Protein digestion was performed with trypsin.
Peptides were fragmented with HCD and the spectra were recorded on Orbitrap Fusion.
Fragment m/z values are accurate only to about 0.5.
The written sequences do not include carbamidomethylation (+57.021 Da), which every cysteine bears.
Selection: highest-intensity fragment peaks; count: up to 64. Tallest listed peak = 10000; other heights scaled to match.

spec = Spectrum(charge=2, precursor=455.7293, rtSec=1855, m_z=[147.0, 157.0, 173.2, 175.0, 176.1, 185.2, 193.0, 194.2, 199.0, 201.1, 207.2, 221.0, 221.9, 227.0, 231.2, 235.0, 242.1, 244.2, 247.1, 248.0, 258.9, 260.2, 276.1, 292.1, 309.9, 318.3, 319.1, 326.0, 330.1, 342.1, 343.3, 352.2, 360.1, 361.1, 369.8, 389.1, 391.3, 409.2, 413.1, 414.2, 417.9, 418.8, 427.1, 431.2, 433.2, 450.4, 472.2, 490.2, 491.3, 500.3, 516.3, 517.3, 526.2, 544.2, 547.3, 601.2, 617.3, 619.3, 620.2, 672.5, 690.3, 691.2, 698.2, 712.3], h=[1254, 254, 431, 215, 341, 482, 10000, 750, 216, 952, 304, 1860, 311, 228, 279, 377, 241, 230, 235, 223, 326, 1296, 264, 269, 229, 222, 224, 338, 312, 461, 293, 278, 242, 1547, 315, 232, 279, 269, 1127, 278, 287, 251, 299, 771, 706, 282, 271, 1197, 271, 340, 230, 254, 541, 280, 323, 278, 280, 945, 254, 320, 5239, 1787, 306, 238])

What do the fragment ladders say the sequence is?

Precursor m/z = 455.7293, charge = 2+, neutral mass = 909.444 Da.

The y ladder begins at 19.018 (water plus a proton) and is read from the C-terminus:
y1 147.0: +128.0 = K/Q
y2 260.2: +113.2 = L/I
y3 361.1: +100.9 = T
y4 490.2: +129.1 = E
y5 619.3: +129.1 = E
y6 690.3: +71.0 = A
Step from the final y ion to the whole peptide (MH+): 220.2 = tentatively G + Y, order unknown

We read the b series from the N-terminus, starting from a proton (1.007):
b2 221.0: +220.0 = tentatively G + Y, order unknown
b3 292.1: +71.1 = A

Result: <gap 220.0>AEETL(K/Q), incomplete where a mass is shown. Each L may be isoleucine.

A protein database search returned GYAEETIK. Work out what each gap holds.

The gap of 220.0 is GY, calculated 220.085.
Total: 909.444 Da calculated, 909.444 Da from the precursor.

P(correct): 99%
Fragment matches: y1 = 147.0, a2 = 193.0, b2 = 221.0, y2-H2O = 242.1, y2 = 260.2, b3 = 292.1, y3 = 361.1, y4-H2O = 472.2, y4 = 490.2, y4 isotope = 491.3, y5 = 619.3, y5 isotope = 620.2, y6 = 690.3, y6 isotope = 691.2